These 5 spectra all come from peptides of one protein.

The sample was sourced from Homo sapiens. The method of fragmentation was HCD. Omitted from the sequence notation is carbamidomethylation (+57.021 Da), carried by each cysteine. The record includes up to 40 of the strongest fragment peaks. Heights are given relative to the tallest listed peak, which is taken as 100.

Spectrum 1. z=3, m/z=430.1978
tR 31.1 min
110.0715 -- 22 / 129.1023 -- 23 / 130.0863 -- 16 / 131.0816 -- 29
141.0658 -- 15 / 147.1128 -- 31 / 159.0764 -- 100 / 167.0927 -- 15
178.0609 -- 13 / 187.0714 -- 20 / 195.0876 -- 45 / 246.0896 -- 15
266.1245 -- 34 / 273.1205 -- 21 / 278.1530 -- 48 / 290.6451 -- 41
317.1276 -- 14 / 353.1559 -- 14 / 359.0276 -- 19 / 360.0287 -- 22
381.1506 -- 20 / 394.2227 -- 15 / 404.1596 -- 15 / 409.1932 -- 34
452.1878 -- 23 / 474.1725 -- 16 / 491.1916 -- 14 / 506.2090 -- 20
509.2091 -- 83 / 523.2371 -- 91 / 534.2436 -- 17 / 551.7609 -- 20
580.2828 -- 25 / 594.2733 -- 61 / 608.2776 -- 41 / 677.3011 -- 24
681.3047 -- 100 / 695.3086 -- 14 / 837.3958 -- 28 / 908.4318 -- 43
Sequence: DAGHAGVSANMMK (99%)
Annotated peaks:
110.0715 -- 22 = imm H / 129.1023 -- 23 = y1-H2O / 130.0863 -- 16 = y1-NH3 / 131.0816 -- 29 = unassigned
141.0658 -- 15 = unassigned / 147.1128 -- 31 = y1 / 159.0764 -- 100 = a2 / 167.0927 -- 15 = int. GH-CO
178.0609 -- 13 = unassigned / 187.0714 -- 20 = b2 / 195.0876 -- 45 = int. GH / 246.0896 -- 15 = int. NM
266.1245 -- 34 = int. AGH / 273.1205 -- 21 = int. SAN / 278.1530 -- 48 = y2 / 290.6451 -- 41 = unassigned
317.1276 -- 14 = int. ANM / 353.1559 -- 14 = a4 / 359.0276 -- 19 = unassigned / 360.0287 -- 22 = unassigned
381.1506 -- 20 = b4 / 394.2227 -- 15 = unassigned / 404.1596 -- 15 = int. SANM / 409.1932 -- 34 = y3
452.1878 -- 23 = b5 / 474.1725 -- 16 = unassigned / 491.1916 -- 14 = unassigned / 506.2090 -- 20 = y4-NH3
509.2091 -- 83 = b6 / 523.2371 -- 91 = y4 / 534.2436 -- 17 = unassigned / 551.7609 -- 20 = y11++
580.2828 -- 25 = a7 / 594.2733 -- 61 = y5 / 608.2776 -- 41 = b7 / 677.3011 -- 24 = b8-H2O
681.3047 -- 100 = y6 / 695.3086 -- 14 = b8 / 837.3958 -- 28 = y8 / 908.4318 -- 43 = y9

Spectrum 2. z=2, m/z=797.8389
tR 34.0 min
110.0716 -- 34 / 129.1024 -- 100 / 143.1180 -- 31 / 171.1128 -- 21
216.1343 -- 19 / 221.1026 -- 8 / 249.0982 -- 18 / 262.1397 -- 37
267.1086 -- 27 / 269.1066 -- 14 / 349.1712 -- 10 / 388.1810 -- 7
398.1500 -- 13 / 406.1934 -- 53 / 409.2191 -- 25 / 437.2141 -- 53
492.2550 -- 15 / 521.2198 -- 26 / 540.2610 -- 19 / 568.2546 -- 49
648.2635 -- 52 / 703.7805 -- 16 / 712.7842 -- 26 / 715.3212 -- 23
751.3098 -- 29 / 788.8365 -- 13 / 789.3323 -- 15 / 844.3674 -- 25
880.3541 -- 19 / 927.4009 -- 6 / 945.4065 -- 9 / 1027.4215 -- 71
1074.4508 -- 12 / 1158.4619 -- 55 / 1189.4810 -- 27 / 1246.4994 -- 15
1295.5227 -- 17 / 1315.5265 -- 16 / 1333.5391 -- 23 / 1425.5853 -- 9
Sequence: AVEHMFETEDGSKD (99%)
Annotated peaks:
110.0716 -- 34 = imm H / 129.1024 -- 100 = unassigned / 143.1180 -- 31 = a2 / 171.1128 -- 21 = b2
216.1343 -- 19 = int. SK / 221.1026 -- 8 = unassigned / 249.0982 -- 18 = int. EH-H2O / 262.1397 -- 37 = y2
267.1086 -- 27 = int. EH / 269.1066 -- 14 = int. HM / 349.1712 -- 10 = y3 / 388.1810 -- 7 = y4-H2O
398.1500 -- 13 = int. EHM / 406.1934 -- 53 = y4 / 409.2191 -- 25 = a4 / 437.2141 -- 53 = b4
492.2550 -- 15 = unassigned / 521.2198 -- 26 = y5 / 540.2610 -- 19 = a5 / 568.2546 -- 49 = b5
648.2635 -- 52 = y11++ / 703.7805 -- 16 = y12-H2O++ / 712.7842 -- 26 = y12++ / 715.3212 -- 23 = b6
751.3098 -- 29 = y7 / 788.8365 -- 13 = p-H2O++ / 789.3323 -- 15 = p-H2O++ isotope / 844.3674 -- 25 = b7
880.3541 -- 19 = y8 / 927.4009 -- 6 = b8-H2O / 945.4065 -- 9 = b8 / 1027.4215 -- 71 = y9
1074.4508 -- 12 = b9 / 1158.4619 -- 55 = y10 / 1189.4810 -- 27 = b10 / 1246.4994 -- 15 = b11
1295.5227 -- 17 = y11 / 1315.5265 -- 16 = b12-H2O / 1333.5391 -- 23 = b12 / 1425.5853 -- 9 = unassigned

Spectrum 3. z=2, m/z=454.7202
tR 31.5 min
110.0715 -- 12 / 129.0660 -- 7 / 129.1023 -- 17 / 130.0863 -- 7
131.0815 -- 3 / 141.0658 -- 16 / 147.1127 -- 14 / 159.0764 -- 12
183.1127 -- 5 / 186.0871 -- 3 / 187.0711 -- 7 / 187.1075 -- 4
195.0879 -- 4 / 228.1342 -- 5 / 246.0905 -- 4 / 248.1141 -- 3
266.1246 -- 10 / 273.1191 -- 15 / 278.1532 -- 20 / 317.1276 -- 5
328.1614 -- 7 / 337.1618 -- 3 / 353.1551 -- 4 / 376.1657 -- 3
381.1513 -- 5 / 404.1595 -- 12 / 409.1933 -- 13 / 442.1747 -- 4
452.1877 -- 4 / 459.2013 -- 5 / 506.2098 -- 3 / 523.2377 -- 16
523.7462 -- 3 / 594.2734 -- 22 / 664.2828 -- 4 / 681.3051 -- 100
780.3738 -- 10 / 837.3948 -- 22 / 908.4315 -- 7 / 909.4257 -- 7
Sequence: AGVSANMMK (99%)
Annotated peaks:
110.0715 -- 12 = unassigned / 129.0660 -- 7 = b2 / 129.1023 -- 17 = y1-H2O / 130.0863 -- 7 = y1-NH3
131.0815 -- 3 = int. SA-CO / 141.0658 -- 16 = int. SA-H2O / 147.1127 -- 14 = y1 / 159.0764 -- 12 = int. SA
183.1127 -- 5 = unassigned / 186.0871 -- 3 = int. AN / 187.0711 -- 7 = unassigned / 187.1075 -- 4 = int. VS
195.0879 -- 4 = unassigned / 228.1342 -- 5 = b3 / 246.0905 -- 4 = int. NM / 248.1141 -- 3 = unassigned
266.1246 -- 10 = unassigned / 273.1191 -- 15 = int. SAN / 278.1532 -- 20 = y2 / 317.1276 -- 5 = int. ANM
328.1614 -- 7 = unassigned / 337.1618 -- 3 = unassigned / 353.1551 -- 4 = unassigned / 376.1657 -- 3 = unassigned
381.1513 -- 5 = unassigned / 404.1595 -- 12 = int. SANM / 409.1933 -- 13 = y3 / 442.1747 -- 4 = unassigned
452.1877 -- 4 = unassigned / 459.2013 -- 5 = unassigned / 506.2098 -- 3 = y4-NH3 / 523.2377 -- 16 = y4
523.7462 -- 3 = unassigned / 594.2734 -- 22 = y5 / 664.2828 -- 4 = y6-NH3 / 681.3051 -- 100 = y6
780.3738 -- 10 = y7 / 837.3948 -- 22 = y8 / 908.4315 -- 7 = p / 909.4257 -- 7 = unassigned

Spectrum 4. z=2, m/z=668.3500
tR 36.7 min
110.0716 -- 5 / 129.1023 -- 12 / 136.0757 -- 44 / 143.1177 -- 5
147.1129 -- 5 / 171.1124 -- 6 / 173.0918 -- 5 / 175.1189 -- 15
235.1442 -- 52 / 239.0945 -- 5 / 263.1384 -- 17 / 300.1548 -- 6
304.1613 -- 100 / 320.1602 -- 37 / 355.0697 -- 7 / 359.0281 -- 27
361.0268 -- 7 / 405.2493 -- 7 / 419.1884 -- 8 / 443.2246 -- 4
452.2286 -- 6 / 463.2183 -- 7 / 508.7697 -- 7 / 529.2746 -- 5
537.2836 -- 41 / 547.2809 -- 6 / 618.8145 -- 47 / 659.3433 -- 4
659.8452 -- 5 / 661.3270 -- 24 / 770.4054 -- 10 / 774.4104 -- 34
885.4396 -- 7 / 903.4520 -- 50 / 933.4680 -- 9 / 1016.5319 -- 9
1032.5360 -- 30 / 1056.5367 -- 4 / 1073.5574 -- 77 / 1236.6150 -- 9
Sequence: VYGLELNKDER (99%)
Annotated peaks:
110.0716 -- 5 = unassigned / 129.1023 -- 12 = unassigned / 136.0757 -- 44 = imm Y / 143.1177 -- 5 = int. GL-CO
147.1129 -- 5 = unassigned / 171.1124 -- 6 = int. GL / 173.0918 -- 5 = unassigned / 175.1189 -- 15 = y1
235.1442 -- 52 = a2 / 239.0945 -- 5 = unassigned / 263.1384 -- 17 = b2 / 300.1548 -- 6 = int. GLE
304.1613 -- 100 = y2 / 320.1602 -- 37 = b3 / 355.0697 -- 7 = unassigned / 359.0281 -- 27 = unassigned
361.0268 -- 7 = unassigned / 405.2493 -- 7 = unassigned / 419.1884 -- 8 = y3 / 443.2246 -- 4 = y7-H2O++
452.2286 -- 6 = y7++ / 463.2183 -- 7 = int. YGLE / 508.7697 -- 7 = y8++ / 529.2746 -- 5 = y4-H2O
537.2836 -- 41 = y9++ / 547.2809 -- 6 = y4 / 618.8145 -- 47 = y10++ / 659.3433 -- 4 = p-H2O++
659.8452 -- 5 = p-H2O++ isotope / 661.3270 -- 24 = y5 / 770.4054 -- 10 = unassigned / 774.4104 -- 34 = y6
885.4396 -- 7 = y7-H2O / 903.4520 -- 50 = y7 / 933.4680 -- 9 = unassigned / 1016.5319 -- 9 = y8
1032.5360 -- 30 = b9 / 1056.5367 -- 4 = y9-NH3 / 1073.5574 -- 77 = y9 / 1236.6150 -- 9 = y10

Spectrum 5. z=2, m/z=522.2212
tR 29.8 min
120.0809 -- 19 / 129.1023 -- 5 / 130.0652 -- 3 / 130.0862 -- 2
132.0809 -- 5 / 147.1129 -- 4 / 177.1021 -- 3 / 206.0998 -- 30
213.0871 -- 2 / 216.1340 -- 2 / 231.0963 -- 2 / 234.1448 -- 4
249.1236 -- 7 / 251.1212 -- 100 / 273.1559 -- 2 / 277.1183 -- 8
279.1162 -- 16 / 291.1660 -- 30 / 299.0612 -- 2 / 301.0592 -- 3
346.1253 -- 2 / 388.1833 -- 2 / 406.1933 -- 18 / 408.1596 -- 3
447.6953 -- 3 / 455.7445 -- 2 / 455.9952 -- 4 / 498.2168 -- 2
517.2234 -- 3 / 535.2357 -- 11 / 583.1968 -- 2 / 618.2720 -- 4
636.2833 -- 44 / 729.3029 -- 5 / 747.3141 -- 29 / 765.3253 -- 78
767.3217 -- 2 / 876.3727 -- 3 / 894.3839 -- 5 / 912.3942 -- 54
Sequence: MFETEDGSK (99%)
Annotated peaks:
120.0809 -- 19 = imm F / 129.1023 -- 5 = y1-H2O / 130.0652 -- 3 = unassigned / 130.0862 -- 2 = y1-NH3
132.0809 -- 5 = unassigned / 147.1129 -- 4 = y1 / 177.1021 -- 3 = unassigned / 206.0998 -- 30 = unassigned
213.0871 -- 2 = int. ET-H2O / 216.1340 -- 2 = y2-H2O / 231.0963 -- 2 = int. ET / 234.1448 -- 4 = y2
249.1236 -- 7 = int. FE-CO / 251.1212 -- 100 = a2 / 273.1559 -- 2 = y3-H2O / 277.1183 -- 8 = int. FE
279.1162 -- 16 = b2 / 291.1660 -- 30 = y3 / 299.0612 -- 2 = unassigned / 301.0592 -- 3 = unassigned
346.1253 -- 2 = int. TED / 388.1833 -- 2 = y4-H2O / 406.1933 -- 18 = y4 / 408.1596 -- 3 = b3
447.6953 -- 3 = y8-H2O++ / 455.7445 -- 2 = unassigned / 455.9952 -- 4 = unassigned / 498.2168 -- 2 = unassigned
517.2234 -- 3 = y5-H2O / 535.2357 -- 11 = y5 / 583.1968 -- 2 = unassigned / 618.2720 -- 4 = y6-H2O
636.2833 -- 44 = y6 / 729.3029 -- 5 = unassigned / 747.3141 -- 29 = y7-H2O / 765.3253 -- 78 = y7
767.3217 -- 2 = unassigned / 876.3727 -- 3 = unassigned / 894.3839 -- 5 = y8-H2O / 912.3942 -- 54 = y8

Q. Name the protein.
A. Spindlin-1 (SPIN1, Q9Y657).

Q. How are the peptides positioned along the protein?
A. DAGHAGVSANMMK (16-28), AGVSANMMK (20-28), VYGLELNKDER (97-107), AVEHMFETEDGSKD (136-149), MFETEDGSK (140-148).

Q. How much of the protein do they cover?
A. Together they cover 38 out of 262 residues (15%).